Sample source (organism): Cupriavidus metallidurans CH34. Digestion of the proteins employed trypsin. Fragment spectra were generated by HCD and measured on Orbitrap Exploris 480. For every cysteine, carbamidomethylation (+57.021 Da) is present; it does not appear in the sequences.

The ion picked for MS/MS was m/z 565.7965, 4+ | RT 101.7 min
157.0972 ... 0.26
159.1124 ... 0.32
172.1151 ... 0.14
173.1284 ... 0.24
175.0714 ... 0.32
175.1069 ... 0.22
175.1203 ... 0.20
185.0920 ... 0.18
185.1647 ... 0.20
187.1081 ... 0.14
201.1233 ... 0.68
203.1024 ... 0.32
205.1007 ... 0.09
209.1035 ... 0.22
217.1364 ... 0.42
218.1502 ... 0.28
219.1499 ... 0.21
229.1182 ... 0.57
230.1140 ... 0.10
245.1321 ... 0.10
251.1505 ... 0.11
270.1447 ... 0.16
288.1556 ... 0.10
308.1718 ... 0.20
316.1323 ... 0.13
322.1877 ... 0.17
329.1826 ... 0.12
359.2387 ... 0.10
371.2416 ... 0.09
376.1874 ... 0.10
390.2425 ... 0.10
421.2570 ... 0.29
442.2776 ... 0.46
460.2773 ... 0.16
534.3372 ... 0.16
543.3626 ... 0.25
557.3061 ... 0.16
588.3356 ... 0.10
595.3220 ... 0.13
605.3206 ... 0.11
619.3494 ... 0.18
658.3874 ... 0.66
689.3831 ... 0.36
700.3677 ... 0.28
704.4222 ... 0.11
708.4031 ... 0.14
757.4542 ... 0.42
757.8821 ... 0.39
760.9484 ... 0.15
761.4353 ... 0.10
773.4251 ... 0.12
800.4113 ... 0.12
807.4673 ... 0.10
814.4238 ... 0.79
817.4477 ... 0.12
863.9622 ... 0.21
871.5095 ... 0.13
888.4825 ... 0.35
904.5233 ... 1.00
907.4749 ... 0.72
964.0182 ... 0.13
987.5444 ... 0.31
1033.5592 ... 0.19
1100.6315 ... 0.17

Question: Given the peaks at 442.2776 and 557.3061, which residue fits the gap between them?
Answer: The gap amounts to 115.0285; the matching residue is aspartate (D) at residue mass 115.0269.

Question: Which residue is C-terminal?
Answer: The residue is arginine (R).

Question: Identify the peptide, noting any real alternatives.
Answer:
1. TTMLSVLDAVRDESGKDAPVR	near certain, 99%

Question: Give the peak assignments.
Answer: 175.11 -> a2 | 175.12 -> y1 | 185.09 -> b2-H2O | 203.10 -> b2 | 316.13 -> b3-H2O | 371.24 -> y3 | 442.28 -> y4 | 557.31 -> y5 | 605.32 -> y17+++ | 700.37 -> y13++ | 757.88 -> y14++ | 814.42 -> y15++ | 863.96 -> y16++ | 907.47 -> y17++ | 964.02 -> y18++
Likely co-fragmented peptide: SSLVAHLVAQTQLEAK, charge 3, m/z 565.65; its peaks: 175.07 -> b2 | 218.15 -> y2 | 288.16 -> b3 | 460.28 -> y4 | 588.34 -> y5 | 595.32 -> b6 | 689.38 -> y6 | 708.40 -> b7 | 817.45 -> y7 | 888.48 -> y8 | 987.54 -> y9 | 1100.63 -> y10